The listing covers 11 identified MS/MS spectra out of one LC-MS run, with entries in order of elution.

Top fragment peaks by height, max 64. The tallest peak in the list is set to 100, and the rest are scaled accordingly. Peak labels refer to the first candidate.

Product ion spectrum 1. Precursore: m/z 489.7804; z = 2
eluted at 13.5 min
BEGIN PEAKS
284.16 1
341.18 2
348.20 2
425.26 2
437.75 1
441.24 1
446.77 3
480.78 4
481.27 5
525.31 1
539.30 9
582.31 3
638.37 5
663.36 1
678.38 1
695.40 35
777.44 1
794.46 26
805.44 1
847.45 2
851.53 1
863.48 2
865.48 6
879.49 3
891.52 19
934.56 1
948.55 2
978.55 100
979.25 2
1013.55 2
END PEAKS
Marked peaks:
425.26	y3
539.30	y4
638.37	y5
695.40	y6
348.20	y6++
794.46	y7
891.52	y8
284.16	b3
341.18	b4
847.45	b8
777.44	y7-NH3
437.75	y8-NH3++
480.78	precursor-H2O++
481.27	precursor-NH3++
978.55	precursor
Candidate: SPVGVNHRL (near certain, 99%)
Monoisotopic mass: 977.5407 Da
Bonds covered: 7 of 8

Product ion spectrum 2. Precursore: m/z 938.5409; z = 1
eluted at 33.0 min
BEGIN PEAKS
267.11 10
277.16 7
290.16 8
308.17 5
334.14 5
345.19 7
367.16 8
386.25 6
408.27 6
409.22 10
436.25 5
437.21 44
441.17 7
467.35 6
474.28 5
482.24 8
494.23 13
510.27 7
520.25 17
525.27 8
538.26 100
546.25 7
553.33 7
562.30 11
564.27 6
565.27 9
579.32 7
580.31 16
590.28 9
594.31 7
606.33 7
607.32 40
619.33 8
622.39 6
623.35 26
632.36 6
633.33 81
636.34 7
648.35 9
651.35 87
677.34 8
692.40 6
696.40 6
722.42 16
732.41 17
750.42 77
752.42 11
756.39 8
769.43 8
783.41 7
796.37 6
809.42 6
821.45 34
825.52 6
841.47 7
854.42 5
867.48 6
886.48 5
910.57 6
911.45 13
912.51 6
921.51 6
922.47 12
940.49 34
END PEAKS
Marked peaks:
867.48	y8
308.17	b3
437.21	b4
538.26	b5
651.35	b6
750.42	b7
821.45	b8
520.25	b5-H2O
633.33	b6-H2O
732.41	b7-H2O
409.22	a4
510.27	a5
623.35	a6
722.42	a7
921.51	precursor-NH3
Candidate: AVHETLVAV (near certain, 99%)
Monoisotopic mass: 937.5233 Da
Bonds covered: 7 of 8

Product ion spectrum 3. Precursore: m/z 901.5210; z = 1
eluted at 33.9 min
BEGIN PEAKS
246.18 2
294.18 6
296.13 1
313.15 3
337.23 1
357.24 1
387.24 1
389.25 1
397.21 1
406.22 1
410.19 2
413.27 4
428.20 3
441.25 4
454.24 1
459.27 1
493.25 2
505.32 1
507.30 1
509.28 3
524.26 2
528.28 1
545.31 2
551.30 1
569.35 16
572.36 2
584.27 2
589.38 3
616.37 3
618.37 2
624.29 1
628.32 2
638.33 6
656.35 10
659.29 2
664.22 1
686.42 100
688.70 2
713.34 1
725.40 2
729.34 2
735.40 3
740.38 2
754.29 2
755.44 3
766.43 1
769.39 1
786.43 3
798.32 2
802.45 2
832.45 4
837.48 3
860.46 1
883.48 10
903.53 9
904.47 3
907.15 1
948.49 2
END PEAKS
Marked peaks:
246.18	y2
589.38	y5
686.42	y6
313.15	b3
509.28	b5
656.35	b6
572.36	y5-NH3
638.33	b6-H2O
766.43	b7-H2O
883.48	precursor-H2O
294.18	internal PPV
441.25	internal PPVF
569.35	internal PPVFK
Candidate: SQPPVFKV (near certain, 99%)
Monoisotopic mass: 900.5069 Da
Bonds covered: 4 of 7

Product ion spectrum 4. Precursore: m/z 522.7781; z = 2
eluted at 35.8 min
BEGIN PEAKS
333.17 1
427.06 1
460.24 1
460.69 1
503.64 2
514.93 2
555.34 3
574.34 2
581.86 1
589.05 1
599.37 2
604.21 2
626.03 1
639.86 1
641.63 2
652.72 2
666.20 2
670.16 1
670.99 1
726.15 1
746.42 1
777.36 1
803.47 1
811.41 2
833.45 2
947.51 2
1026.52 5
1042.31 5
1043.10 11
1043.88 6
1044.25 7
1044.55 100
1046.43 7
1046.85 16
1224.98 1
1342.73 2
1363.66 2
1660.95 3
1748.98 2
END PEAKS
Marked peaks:
746.42	y6
833.45	y7
947.51	y8
811.41	b7
1044.55	precursor
Candidate: PNSPKWTSK (very likely, 90%)
Monoisotopic mass: 1043.5400 Da
Bonds covered: 4 of 8

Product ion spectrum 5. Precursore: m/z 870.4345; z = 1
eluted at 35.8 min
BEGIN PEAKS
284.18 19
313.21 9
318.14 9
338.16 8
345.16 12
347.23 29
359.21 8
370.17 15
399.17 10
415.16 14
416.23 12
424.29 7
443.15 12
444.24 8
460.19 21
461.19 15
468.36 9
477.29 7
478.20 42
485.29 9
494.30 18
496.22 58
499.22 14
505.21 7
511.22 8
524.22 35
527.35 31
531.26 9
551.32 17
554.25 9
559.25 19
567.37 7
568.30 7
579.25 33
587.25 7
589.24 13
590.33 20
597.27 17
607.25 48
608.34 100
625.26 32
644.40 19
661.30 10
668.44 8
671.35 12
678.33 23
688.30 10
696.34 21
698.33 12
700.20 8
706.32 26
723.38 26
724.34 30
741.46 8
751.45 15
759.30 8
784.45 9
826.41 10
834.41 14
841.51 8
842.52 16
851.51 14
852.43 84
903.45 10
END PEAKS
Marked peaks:
347.23	y3
494.30	y4
551.32	y5
608.34	y6
723.38	y7
524.22	b5
625.26	b6
724.34	b7
590.33	y6-H2O
607.25	b6-H2O
706.32	b7-H2O
496.22	a5
597.27	a6
696.34	a7
852.43	precursor-H2O
Candidate: FDGGFTVK (near certain, 99%)
Monoisotopic mass: 869.4283 Da
Bonds covered: 7 of 7

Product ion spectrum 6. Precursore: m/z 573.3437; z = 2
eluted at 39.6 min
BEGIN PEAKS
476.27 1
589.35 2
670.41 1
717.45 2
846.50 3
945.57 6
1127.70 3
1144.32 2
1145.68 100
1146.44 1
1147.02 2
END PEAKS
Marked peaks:
476.27	y4
589.35	y5
717.45	y6
846.50	y7
945.57	y8
670.41	b6
1145.68	precursor
Candidate: SLVEKILSEK (very likely, 90%)
Monoisotopic mass: 1144.6703 Da
Bonds covered: 5 of 9

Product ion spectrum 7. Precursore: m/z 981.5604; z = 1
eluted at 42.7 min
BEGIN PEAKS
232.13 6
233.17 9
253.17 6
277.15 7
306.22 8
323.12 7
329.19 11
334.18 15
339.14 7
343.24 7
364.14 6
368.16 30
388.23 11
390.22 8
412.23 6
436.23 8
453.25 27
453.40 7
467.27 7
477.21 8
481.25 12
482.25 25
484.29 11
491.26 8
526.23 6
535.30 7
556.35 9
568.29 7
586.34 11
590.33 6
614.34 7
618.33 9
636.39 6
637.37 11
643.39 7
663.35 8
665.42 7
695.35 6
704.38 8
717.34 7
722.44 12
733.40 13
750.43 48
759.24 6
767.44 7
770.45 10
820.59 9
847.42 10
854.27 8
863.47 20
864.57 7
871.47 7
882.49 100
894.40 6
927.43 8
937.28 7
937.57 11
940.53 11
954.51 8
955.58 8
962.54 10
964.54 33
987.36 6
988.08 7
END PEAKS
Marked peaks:
232.13	y2
388.23	y3
535.30	y4
882.49	y7
334.18	b3
750.43	b6
733.40	b6-NH3
722.44	a6
964.54	precursor-NH3
Candidate: VYALFRNV (very likely, 95%)
Monoisotopic mass: 980.5444 Da
Bonds covered: 5 of 7

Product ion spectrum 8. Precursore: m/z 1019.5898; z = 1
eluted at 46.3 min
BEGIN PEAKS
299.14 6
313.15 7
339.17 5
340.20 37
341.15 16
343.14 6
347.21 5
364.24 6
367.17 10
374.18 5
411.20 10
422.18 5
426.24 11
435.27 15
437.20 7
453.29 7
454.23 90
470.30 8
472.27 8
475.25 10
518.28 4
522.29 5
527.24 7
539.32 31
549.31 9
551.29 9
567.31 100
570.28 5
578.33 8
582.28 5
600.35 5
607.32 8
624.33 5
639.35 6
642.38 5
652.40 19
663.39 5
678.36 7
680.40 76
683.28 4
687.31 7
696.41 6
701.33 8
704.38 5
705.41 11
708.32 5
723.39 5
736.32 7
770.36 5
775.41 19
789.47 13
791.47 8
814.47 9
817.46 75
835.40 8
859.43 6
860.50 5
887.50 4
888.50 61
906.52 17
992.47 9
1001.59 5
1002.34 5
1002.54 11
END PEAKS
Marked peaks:
340.20	y3
453.29	y4
906.52	y8
454.23	b4
567.31	b5
680.40	b6
817.46	b7
888.50	b8
435.27	y4-H2O
437.20	b4-NH3
549.31	b5-H2O
539.32	a5
789.47	a7
860.50	a8
1001.59	precursor-H2O
341.15	internal PNE
364.24	internal IIH
704.38	internal PNEIIH
Candidate: IPNEIIHAL (near certain, 99%)
Monoisotopic mass: 1018.5811 Da
Bonds covered: 6 of 8

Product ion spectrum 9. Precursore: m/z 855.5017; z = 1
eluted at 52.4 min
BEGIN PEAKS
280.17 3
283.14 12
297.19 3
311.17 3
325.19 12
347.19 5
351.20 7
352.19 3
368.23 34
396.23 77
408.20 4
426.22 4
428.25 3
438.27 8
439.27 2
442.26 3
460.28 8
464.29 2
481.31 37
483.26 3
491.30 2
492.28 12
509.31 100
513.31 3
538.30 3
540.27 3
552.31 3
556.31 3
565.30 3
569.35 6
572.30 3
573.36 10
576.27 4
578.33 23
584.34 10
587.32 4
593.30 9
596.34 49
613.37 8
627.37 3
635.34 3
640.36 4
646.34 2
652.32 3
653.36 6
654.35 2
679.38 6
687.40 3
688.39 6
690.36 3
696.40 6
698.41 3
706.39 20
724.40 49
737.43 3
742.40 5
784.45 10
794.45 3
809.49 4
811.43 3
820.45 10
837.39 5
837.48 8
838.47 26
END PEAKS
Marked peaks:
347.19	y3
460.28	y4
573.36	y5
687.40	y6
784.45	y7
283.14	b3
396.23	b4
509.31	b5
596.34	b6
724.40	b7
442.26	y4-H2O
491.30	b5-H2O
492.28	b5-NH3
578.33	b6-H2O
706.39	b7-H2O
368.23	a4
481.31	a5
696.40	a7
837.48	precursor-H2O
838.47	precursor-NH3
325.19	internal PNI
428.25	internal NIIS
438.27	internal PNII
653.36	internal PNIISQ
439.27	internal PNII M+1
654.35	internal PNIISQ M+1
Candidate: APNIISQL (near certain, 99%)
Monoisotopic mass: 854.4862 Da
Bonds covered: 7 of 7

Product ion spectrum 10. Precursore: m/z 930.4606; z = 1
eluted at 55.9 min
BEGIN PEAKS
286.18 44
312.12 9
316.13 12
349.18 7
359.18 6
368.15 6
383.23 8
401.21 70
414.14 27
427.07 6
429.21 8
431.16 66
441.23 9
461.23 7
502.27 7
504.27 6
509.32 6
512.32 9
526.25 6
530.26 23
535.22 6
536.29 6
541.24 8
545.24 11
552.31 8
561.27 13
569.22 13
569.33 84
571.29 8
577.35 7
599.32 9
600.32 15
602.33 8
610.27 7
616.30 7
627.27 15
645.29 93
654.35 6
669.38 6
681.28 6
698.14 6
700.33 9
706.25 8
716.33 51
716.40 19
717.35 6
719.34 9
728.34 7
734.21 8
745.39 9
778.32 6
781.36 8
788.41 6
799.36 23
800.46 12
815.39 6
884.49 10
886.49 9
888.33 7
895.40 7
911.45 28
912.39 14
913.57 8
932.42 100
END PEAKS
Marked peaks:
286.18	y3
716.33	y6
401.21	b3
530.26	b4
645.29	b5
799.36	b7
627.27	b5-H2O
781.36	b7-H2O
502.27	a4
429.21	internal LWE
431.16	internal WED
Candidate: TLWEDPGI (very likely, 90%)
Monoisotopic mass: 929.4494 Da
Bonds covered: 5 of 7

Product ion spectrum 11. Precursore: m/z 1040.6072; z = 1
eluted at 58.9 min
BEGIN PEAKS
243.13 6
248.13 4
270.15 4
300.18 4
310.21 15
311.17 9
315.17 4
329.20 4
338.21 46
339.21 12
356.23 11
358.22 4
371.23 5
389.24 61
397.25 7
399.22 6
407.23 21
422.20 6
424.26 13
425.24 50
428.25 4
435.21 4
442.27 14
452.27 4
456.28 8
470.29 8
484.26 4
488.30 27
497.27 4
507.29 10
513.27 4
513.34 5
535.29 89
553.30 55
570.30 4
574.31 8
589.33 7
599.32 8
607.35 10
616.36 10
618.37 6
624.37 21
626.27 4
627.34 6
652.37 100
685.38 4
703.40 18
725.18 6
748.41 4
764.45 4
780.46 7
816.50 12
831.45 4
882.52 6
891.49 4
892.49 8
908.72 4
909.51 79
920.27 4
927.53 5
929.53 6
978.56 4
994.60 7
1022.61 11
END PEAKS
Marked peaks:
389.24	y3
488.30	y4
616.36	y5
703.40	y6
816.50	y7
338.21	b3
425.24	b4
553.30	b5
652.37	b6
780.46	b7
909.51	b8
243.13	y2-H2O
371.23	y3-H2O
470.29	y4-H2O
599.32	y5-NH3
685.38	y6-H2O
407.23	b4-H2O
535.29	b5-H2O
891.49	b8-H2O
892.49	b8-NH3
310.21	a3
397.25	a4
624.37	a6
1022.61	precursor-H2O
315.17	internal SQV
356.23	internal QVK
428.25	internal LSQV
442.27	internal LLSQ
339.21	b3 M+1
Candidate: (pyro)-QLLSQVKEL (near certain, 99%)
Monoisotopic mass: 1039.5914 Da
Bonds covered: 7 of 8

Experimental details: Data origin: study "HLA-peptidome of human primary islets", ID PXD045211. Derived from Homo sapiens. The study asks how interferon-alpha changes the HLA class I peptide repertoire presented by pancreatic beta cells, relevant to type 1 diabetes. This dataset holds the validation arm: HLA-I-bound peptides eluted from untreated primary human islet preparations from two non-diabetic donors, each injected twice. Sample details: material: pancreatic islets; clinical group: non-diabetic donor; treatment: none (untreated); extract: HLA class I-bound peptides (W6/32 immunoprecipitation). The peptides were measured without protease digestion. Mass spectrometer used: timsTOF SCP.